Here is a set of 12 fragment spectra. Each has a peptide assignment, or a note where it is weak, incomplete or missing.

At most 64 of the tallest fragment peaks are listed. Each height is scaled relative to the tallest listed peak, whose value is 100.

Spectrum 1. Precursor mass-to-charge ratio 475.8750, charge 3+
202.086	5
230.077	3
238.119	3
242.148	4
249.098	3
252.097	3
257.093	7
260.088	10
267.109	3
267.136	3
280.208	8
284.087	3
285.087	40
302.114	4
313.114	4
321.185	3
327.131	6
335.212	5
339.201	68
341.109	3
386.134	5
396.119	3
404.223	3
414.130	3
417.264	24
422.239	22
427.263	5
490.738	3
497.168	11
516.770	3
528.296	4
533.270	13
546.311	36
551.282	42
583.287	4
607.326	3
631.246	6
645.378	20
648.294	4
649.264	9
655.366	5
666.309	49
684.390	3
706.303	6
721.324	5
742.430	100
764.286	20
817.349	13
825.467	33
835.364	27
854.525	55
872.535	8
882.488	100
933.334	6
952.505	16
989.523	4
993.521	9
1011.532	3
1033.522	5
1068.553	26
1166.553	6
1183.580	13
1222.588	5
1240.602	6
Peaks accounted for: y2 +VR(+6.02) 280.208; y3 +H 417.264; y4 +E 546.311; y5 +V 645.378; y6 +P 742.430; y8++ +GT(+79.97) 490.738; b3 +SGD 260.088; y4-H2O 528.296; y7-H3PO4 825.467; y8-H3PO4 882.488; y9-H3PO4 1011.532; y10-H3PO4 1068.553; y11-H3PO4 1183.580; y12-H3PO4 1240.602; int. GDG 230.077; int. EH-H2O 249.098; int. EH 267.109
Peptide: SGDGEGT(+79.97)PVEHVR(+6.02)
How sure: confident
Precursor mass error: +0.2 ppm | Intensity explained: 42% | Bond coverage: 7 of 12 | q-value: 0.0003 | Organism: Homo sapiens

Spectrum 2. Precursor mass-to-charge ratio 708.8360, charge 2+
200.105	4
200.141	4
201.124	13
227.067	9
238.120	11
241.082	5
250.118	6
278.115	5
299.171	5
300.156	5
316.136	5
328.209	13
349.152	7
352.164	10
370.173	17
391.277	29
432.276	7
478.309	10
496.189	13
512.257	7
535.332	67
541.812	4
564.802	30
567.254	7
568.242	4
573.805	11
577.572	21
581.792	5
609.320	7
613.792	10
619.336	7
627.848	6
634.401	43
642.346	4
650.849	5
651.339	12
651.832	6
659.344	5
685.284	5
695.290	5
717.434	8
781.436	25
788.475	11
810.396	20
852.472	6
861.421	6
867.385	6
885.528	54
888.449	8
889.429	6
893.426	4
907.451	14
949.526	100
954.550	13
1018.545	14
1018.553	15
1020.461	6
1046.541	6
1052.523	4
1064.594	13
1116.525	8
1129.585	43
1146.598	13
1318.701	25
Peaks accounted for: y3 +PIR(+6.02) 391.277; y4 +S 478.309; y5 +G 535.332; y6 +V 634.401; y7 +M(+15.99) 781.436; y8 +A 852.472; y9 +P 949.526; y10 +S(+79.97) 1116.525; y7-CH4SO 717.434; y8-CH4SO 788.475; y9-CH4SO 885.528; y10-H3PO4 1018.545; y10-CH4SO 1052.523; y11-H3PO4 1146.598; y11-H3PO4++ 573.805; y11-H2O++ 613.792; y12-H3PO4++ 609.320; b4-H3PO4 370.173; int. AQ 200.105; int. PAM(+15.99) 316.136
Peptide: TAQS(+79.97)PAM(+15.99)VGSPIR(+6.02)
How sure: confident
Precursor mass error: -0.1 ppm | Intensity explained: 51% | Bond coverage: 8 of 12 | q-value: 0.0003 | Organism: Homo sapiens

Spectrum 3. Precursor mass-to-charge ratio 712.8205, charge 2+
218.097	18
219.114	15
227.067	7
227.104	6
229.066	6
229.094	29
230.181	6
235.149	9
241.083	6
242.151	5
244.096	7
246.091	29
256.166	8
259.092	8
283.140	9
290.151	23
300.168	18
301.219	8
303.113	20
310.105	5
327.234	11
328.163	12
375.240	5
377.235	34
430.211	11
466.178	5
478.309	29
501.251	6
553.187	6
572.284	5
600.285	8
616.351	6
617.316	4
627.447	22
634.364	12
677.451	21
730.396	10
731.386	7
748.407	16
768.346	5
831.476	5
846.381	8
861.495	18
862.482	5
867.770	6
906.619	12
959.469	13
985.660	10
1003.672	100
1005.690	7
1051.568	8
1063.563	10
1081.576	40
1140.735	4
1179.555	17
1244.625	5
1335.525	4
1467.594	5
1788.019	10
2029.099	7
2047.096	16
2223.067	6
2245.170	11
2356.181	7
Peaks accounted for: y4 478.309; y7 +NSS(+79.97) 846.381; y8 +L 959.469; y10 +GY 1179.555; b2 +NM 246.091; b3 +G 303.113; b4 +Y 466.178; y6-H3PO4 634.364; y7-H3PO4 748.407; y8-H3PO4 861.495; y10-H3PO4 1081.576; b2-NH3 229.066; a2 218.097
Peptide: NMGYLNSS(+79.97)PLSR(+6.02)
How sure: leaning
Lower-ranked matches: NMGYLNS(+79.97)SPLSR(+6.02) - doubtful
Too few site-determining ions to place the modification firmly.
Organism: Homo sapiens

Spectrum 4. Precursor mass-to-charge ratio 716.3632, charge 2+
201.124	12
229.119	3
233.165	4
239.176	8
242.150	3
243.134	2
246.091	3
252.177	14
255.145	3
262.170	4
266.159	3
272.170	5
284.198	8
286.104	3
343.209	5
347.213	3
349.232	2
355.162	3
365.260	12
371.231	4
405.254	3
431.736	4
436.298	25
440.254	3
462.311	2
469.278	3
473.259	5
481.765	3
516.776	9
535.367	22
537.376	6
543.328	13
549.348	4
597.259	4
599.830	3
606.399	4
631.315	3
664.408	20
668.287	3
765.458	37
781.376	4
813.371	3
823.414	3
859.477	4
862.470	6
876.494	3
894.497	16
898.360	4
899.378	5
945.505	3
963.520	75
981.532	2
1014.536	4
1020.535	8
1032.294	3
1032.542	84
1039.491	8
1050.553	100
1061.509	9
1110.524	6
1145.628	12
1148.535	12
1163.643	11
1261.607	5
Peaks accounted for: y2 +AR(+6.02) 252.177; y3 +L 365.260; y4 +A 436.298; y5 +V 535.367; y6 +E 664.408; y7 +T 765.458; y8 +E 894.497; y9 +S(+79.97) 1061.509; y10 +S 1148.535; y11 +L 1261.607; y11++ 631.315; b3 +VAL 284.198; b4 +S 371.231; y8-H2O 876.494; y9-H3PO4 963.520; y10-H3PO4 1050.553; y11-H3PO4 1163.643; b5-H3PO4 440.254; int. LS 201.124; int. EV 229.119
Peptide: VALSS(+79.97)ETEVALAR(+6.02)
How sure: confident
Precursor mass error: +0.3 ppm | Intensity explained: 59% | Bond coverage: 10 of 12 | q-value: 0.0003 | Organism: Homo sapiens

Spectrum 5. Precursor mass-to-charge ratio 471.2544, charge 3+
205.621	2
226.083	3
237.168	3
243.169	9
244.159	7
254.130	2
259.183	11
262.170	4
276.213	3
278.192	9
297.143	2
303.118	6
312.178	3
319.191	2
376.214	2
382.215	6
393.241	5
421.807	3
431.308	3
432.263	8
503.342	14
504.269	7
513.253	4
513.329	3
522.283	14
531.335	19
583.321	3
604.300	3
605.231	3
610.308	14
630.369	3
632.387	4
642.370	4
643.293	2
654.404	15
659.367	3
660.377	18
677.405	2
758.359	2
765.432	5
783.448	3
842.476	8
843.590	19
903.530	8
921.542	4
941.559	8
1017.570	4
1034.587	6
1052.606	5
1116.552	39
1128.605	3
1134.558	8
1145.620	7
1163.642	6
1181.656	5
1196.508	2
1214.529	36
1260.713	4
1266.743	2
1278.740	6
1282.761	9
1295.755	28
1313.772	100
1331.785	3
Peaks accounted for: y3 +NQK(+4.03) 393.241; y4 +E 522.283; y5 +K(+4.03) 654.404; y6 +E 783.448; b2 +IR(+6.02) 276.213; b6 758.359; y2-NH3 262.170; y3-NH3 376.214; y4-H2O 504.269; y5-NH3++ 319.191; y6-H2O 765.432; b4-H3PO4 432.263; b5-H3PO4 531.335; b6-H3PO4 660.377; b8-H3PO4 921.542; b10-H3PO4 1163.642
Peptide: IR(+6.02)S(+79.97)SVEK(+4.03)ENQK(+4.03)
How sure: tentative
Lower-ranked matches: IR(+6.02)SS(+79.97)VEK(+4.03)ENQK(+4.03) - tentative
Too few site-determining ions to place the modification firmly.
Organism: Homo sapiens

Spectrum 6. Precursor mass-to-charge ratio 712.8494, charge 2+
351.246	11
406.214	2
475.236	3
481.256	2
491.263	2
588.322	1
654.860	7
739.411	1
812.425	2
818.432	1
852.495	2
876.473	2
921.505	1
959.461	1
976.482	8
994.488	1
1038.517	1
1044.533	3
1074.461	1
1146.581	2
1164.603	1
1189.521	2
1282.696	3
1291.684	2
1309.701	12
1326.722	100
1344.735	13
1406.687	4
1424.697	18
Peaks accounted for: y3 +GLR(+6.02) 351.246; y7 739.411; y8 +L 852.495; b3 +R(+6.02)NE 406.214; b9 1074.461; y9-H3PO4 921.505; y11-H3PO4 1164.603; b4-H3PO4 475.236; b5-H3PO4 588.322; b9-H3PO4 976.482; b11-H3PO4 1146.581; prec 1424.697
Peptide: R(+6.02)NES(+79.97)LTATDGLR(+6.02)
How sure: confident
Precursor mass error: -1.2 ppm | Intensity explained: 25% | Bond coverage: 4 of 11 | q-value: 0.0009 | Organism: Homo sapiens

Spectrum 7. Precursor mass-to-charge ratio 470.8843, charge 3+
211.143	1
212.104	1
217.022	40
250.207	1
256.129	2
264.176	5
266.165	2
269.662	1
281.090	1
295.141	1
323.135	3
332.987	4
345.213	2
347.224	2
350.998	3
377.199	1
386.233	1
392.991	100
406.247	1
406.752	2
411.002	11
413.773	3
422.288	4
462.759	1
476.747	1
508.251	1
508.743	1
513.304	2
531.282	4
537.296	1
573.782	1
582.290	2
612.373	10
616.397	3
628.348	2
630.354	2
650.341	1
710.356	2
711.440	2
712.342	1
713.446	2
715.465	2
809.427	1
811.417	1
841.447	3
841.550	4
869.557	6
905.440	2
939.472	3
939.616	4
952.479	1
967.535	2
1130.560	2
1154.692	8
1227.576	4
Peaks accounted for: y2 +DK(+4.03) 266.165; y4 +HQ 531.282; y5 +V 630.354; y7 +M(+15.99)Q 905.440; y9 +PQ 1130.560; b2 +LS(+79.97) 281.090; y3-NH3 377.199; y7-CH4SO 841.447; y8-H2O++ 508.251; y8-NH3++ 508.743
Peptide: LS(+79.97)PQM(+15.99)QVHQDK(+4.03)
How sure: fairly confident
Precursor mass error: -0.1 ppm | Intensity explained: 7% | Bond coverage: 5 of 10 | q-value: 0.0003 | Organism: Homo sapiens

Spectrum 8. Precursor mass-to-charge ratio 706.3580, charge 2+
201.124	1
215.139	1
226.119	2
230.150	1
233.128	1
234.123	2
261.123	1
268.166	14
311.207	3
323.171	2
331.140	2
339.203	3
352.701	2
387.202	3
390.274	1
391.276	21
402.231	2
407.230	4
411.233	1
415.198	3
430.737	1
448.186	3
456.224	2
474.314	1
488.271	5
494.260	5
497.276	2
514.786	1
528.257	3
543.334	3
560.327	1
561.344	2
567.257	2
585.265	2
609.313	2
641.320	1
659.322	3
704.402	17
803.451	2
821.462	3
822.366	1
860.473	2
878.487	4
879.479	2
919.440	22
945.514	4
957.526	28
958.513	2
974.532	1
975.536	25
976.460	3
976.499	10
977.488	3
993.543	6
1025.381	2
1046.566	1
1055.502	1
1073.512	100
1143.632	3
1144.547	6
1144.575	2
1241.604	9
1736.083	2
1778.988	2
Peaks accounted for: y3 +PLR(+6.02) 391.276; y5 +ST(+79.97) 659.322; y7 +PY 919.440; y8 +G 976.460; y9 +P 1073.512; y10 +A 1144.547; y11 +P 1241.604; b3 +GLP 268.166; b4 +A 339.203; y4-H3PO4 474.314; y5-H3PO4 561.344; y7-H3PO4 821.462; y7-H3PO4++ 411.233; y8-H3PO4 878.487; y9-H3PO4 975.536; y9-H2O 1055.502; y9-H3PO4++ 488.271; y9-H2O++ 528.257; y10-H3PO4 1046.566; y11-H3PO4 1143.632; a4 311.207; int. APG 226.119; int. PY-CO 233.128; int. PY 261.123; int. PAPG 323.171; int. PGPY 415.198; y8-H3PO4 isotope 879.479
Peptide: GLPAPGPYST(+79.97)PLR(+6.02)
How sure: fairly confident
Lower-ranked matches: GLPAPGPYS(+79.97)TPLR(+6.02) - doubtful
Too few site-determining ions to place the modification firmly.
Precursor mass error: +0.7 ppm | Intensity explained: 66% | Bond coverage: 7 of 12 | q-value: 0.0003 | Organism: Homo sapiens

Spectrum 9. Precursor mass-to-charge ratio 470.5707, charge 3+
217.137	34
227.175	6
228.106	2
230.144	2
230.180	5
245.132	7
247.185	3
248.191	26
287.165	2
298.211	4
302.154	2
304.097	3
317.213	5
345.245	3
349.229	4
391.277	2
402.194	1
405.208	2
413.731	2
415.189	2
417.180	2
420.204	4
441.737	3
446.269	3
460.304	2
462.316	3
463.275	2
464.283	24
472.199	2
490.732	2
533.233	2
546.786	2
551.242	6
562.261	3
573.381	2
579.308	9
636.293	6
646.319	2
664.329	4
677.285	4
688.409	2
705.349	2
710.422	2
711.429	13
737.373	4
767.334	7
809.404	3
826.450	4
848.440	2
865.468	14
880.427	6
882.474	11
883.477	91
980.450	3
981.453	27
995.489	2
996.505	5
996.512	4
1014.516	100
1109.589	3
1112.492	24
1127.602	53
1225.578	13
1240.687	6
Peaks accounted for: y2 +PK(+4.03) 248.191; y3 +S(+79.97) 415.189; y4 +F 562.261; y5 +D 677.285; y6 +K(+4.03) 809.404; y6++ 405.208; y8 +GD 981.453; y9 +M 1112.492; y10 +L 1225.578; b3 +ALL 298.211; b8 848.440; y2-H2O 230.180; y3-H3PO4 317.213; y4-H3PO4 464.283; y5-H3PO4 579.308; y6-H3PO4 711.429; y7-H3PO4 826.450; y7-H3PO4++ 413.731; y8-H3PO4 883.477; y9-H3PO4 1014.516; y10-H3PO4 1127.602; y11-H3PO4 1240.687; prec++ 705.349; int. LM-CO 217.137; int. LL 227.175; int. LM 245.132; int. LMG 302.154; int. MGD 304.097; int. LMGD 417.180; int. GDK(+4.03)D 420.204
Peptide: ALLMGDK(+4.03)DFS(+79.97)PK(+4.03)
How sure: confident
Precursor mass error: -0.7 ppm | Intensity explained: 80% | Bond coverage: 8 of 11 | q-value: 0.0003 | Organism: Homo sapiens

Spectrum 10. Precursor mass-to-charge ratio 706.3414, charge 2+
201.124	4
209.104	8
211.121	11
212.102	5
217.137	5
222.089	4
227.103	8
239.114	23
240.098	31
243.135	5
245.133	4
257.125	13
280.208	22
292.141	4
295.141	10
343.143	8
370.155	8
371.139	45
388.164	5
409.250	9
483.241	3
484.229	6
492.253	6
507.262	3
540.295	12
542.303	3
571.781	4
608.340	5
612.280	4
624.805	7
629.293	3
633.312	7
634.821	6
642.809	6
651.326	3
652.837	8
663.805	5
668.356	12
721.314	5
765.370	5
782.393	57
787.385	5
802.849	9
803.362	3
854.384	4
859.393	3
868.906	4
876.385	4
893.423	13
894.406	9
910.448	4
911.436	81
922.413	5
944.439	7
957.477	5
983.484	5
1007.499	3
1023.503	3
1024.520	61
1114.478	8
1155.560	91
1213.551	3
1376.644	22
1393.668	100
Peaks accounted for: y2 +VR(+6.02) 280.208; y3 +E 409.250; y4 +M 540.295; y5 +Q 668.356; y6 +N 782.393; y7 +E 911.436; y8 +L 1024.520; y9 +M 1155.560; b2 +QQ 257.125; b3 +M 388.164; y5-NH3 651.326; y6-NH3 765.370; y7-H2O 893.423; y7-NH3 894.406; y8-NH3 1007.499; y10-H2O++ 633.312; b2-H2O 239.114; b2-NH3 240.098; b3-H2O 370.155; b3-NH3 371.139; b4-H2O 483.241; b5-H2O 612.280; b7-H2O 854.384; b9-H2O 1114.478; int. ML-CO 217.137; int. LE 243.135; int. ML 245.133
Peptide: QQMLENQMEVR(+6.02)
How sure: confident
Precursor mass error: -0.6 ppm | Intensity explained: 64% | Bond coverage: 8 of 10 | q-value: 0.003 | Organism: Homo sapiens

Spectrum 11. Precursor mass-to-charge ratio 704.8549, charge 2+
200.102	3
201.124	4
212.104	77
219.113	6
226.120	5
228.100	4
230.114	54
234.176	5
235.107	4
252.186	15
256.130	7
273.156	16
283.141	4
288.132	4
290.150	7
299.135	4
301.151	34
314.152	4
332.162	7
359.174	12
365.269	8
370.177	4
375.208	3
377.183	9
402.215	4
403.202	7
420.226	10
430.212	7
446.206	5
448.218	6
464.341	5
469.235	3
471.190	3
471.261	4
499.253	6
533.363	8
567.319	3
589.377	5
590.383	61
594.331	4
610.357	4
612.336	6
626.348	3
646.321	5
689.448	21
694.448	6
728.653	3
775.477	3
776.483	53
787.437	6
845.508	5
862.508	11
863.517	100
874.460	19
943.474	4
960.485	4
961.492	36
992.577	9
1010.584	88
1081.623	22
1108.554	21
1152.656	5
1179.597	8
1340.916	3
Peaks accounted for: y2 +TK(+4.03) 252.186; y3 +I 365.269; y4 +V 464.341; y8 874.460; y9 +S 961.492; y10 +F 1108.554; y11 +A 1179.597; b3 +ASA 230.114; b4 +A 301.151; b5 +F 448.218; y2-H2O 234.176; y5-H3PO4 533.363; y6-H3PO4 590.383; y7-H3PO4 689.448; y8-H3PO4 776.483; y9-H3PO4 863.517; y9-H2O 943.474; y10-H3PO4 1010.584; y11-H3PO4 1081.623; y12-H3PO4 1152.656; b3-H2O 212.104; b4-H2O 283.141; b5-H2O 430.212; a4 273.156; a5 420.226; int. AF 219.113; int. FS 235.107; int. AAF 290.150; int. SAAF 377.183
Peptide: ASAAFSSVGS(+79.97)VITK(+4.03)
How sure: confident
Precursor mass error: +0.3 ppm | Intensity explained: 81% | Bond coverage: 7 of 13 | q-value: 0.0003 | Organism: Homo sapiens

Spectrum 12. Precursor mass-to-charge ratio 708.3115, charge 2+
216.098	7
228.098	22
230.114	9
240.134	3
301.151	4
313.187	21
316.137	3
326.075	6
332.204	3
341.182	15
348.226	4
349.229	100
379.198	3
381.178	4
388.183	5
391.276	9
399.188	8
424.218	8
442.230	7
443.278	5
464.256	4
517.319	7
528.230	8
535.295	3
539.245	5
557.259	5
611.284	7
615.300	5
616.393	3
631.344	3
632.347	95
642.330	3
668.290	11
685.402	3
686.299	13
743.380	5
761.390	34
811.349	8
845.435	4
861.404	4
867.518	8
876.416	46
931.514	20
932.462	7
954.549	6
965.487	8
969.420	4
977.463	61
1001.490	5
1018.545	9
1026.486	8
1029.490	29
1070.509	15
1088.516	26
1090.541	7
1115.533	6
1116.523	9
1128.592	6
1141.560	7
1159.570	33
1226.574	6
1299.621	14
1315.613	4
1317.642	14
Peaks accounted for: y3 +PAR(+6.02) 349.229; y4 +D 464.256; y5 +A 535.295; y6 +P 632.347; y7 +E 761.390; y8 +D 876.416; y9 +T 977.463; y10 +L 1090.541; b3 +TGS(+79.97) 326.075; y3-NH3 332.204; y7-H2O 743.380; y11-H3PO4 1159.570; b3-H3PO4 228.098; b4-H3PO4 341.182; b5-H3PO4 442.230; b6-H3PO4 557.259; b7-H3PO4 686.299; b10-H3PO4 969.420; int. PADP 381.178
Peptide: TGS(+79.97)LTDEPADPAR(+6.02)
How sure: fairly confident
Lower-ranked matches: T(+79.97)GSLTDEPADPAR(+6.02) - doubtful
Too few site-determining ions to place the modification firmly.
Precursor mass error: +0.8 ppm | Intensity explained: 56% | Bond coverage: 8 of 12 | Organism: Homo sapiens

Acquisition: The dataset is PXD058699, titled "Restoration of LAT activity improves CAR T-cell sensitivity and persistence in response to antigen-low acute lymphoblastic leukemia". The sample was sourced from Homo sapiens. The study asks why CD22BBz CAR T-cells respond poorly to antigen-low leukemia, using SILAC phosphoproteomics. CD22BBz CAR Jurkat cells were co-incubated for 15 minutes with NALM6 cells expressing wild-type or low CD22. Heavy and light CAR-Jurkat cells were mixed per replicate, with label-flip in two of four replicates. SDS/TCEP lysis, SP3 digestion with Lys-C/trypsin, TiO2 then Fe-NTA phosphopeptide enrichment, high-pH C18 fractionation into 12 concatenated fractions; SILAC (light/medium/heavy) analysed on Q Exactive HF-X. Enzymatic digestion was performed using trypsin. Mass spectrometer: Q Exactive HF-X. Processing: isotope clusters collapsed and converted to charge 1; other peaks left as measured.